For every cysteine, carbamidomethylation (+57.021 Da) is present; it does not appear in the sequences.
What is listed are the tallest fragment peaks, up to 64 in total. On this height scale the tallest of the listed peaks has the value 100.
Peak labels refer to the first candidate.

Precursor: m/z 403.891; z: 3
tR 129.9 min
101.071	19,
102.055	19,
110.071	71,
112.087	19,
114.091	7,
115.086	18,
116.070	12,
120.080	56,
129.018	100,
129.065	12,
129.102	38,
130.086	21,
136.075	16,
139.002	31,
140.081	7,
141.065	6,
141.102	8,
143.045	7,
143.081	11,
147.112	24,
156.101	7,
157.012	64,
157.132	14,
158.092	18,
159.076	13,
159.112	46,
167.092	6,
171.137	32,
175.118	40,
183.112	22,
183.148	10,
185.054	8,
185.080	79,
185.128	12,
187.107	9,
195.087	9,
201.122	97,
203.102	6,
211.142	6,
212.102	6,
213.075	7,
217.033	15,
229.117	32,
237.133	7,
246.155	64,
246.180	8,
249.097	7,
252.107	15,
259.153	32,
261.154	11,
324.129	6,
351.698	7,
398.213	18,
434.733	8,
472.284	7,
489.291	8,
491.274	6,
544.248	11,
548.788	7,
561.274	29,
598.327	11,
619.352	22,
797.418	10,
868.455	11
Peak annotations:
mz,ion
147.112,y1 +K
261.154,y2 +N
398.213,y3 +H
598.327,y5 +TV
797.418,y7 +AQ
868.455,y8 +A
434.733,y8++
491.274,y9++ +I
548.788,y10++ +D
229.117,b2 +LD
129.102,y1-H2O
130.086,y1-NH3
201.122,a2
101.071,Imm-Q
110.071,Imm-H
Leading candidate: LDIAAQTVHNK
Conf.: 99%
Modifications: none; Calculated monoisotopic mass: 1208.6513 Da; Matched intensity: 28%; From protein: BMA-CCG-1, isoform a (bma-ccg-1, A0A0K0JR01); Observed mass: 1208.651 Da; Order not fixed by the main ion series: A5-Q6, T7-V8

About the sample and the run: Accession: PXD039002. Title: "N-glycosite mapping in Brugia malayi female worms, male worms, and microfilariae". Taxon: Brugia malayi. Sample details: material: whole worms; time: adult male; treatment: PNGase F deglycosylation in 18O water; extract: total tryptic peptides (no enrichment). The protein sample was treated with trypsin for digestion. Note that the instrument was Q Exactive.